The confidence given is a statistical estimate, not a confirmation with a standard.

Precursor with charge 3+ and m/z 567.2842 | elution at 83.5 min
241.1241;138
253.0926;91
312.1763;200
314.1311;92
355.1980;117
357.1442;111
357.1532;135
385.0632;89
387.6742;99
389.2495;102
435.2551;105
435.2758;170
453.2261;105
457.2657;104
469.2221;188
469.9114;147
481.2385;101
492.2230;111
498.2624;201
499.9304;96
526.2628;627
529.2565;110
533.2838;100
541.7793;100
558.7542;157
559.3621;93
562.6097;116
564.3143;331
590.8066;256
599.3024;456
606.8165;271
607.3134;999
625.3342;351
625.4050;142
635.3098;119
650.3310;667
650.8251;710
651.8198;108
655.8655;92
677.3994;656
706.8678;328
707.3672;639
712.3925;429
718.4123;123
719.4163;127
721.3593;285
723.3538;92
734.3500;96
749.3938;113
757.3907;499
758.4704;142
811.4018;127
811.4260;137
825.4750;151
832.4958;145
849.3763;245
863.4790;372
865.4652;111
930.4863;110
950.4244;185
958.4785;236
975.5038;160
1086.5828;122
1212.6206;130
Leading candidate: GETLSPDHWLELFR (prob. 50%) / GETLSPDHWIELFR (prob. 50%)
The sequence fits with Ile and with Leu.
Neutral mass: 1698.831 Da
Fragment matches, assuming the first:
y3+ 435.2758
y4+ 564.3143
y9++ 606.8165
y10++ 650.3310
y5+ 677.3994
y11++ 706.8678
y12++ 757.3907
y6+ 863.4790
y9+ 1212.6206

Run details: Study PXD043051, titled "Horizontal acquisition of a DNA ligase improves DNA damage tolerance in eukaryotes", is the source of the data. Organism of origin: Adineta vaga. Experimental condition: material: whole animal soluble protein extract. Peptides were produced with trypsin as the protease. The instrument was timsTOF Pro.